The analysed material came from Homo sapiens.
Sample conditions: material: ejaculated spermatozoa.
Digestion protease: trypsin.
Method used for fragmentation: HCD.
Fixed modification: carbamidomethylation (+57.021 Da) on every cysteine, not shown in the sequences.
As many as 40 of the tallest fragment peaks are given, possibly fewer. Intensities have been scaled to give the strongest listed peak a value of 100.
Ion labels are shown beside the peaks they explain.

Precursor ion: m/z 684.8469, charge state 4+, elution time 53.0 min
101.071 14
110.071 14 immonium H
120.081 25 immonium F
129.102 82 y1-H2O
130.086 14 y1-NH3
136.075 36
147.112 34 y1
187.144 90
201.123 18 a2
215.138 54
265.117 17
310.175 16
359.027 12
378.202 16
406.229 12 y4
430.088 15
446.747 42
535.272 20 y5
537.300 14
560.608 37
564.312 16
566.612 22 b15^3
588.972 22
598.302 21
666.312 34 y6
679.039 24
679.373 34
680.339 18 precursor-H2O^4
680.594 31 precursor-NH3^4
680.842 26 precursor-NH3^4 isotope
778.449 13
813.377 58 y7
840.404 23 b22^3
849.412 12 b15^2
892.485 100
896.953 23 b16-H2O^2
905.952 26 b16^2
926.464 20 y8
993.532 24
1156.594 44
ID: EVKKEEGEAFAREHGLIFMETSAK
Reliability: probable
Close rivals: -
Elemental formula: C120H190N32O39S | Monoisotopic mass: 2735.3589 Da | Matched intensity: 44% | Bond coverage: 8 of 23 | Protein: Ras-related protein Rab-2A (RAB2A, P61019) | Protein positions: 128-151 | Measured neutral mass: 2735.358 Da | Order taken from the database: E1-G15, T21-S22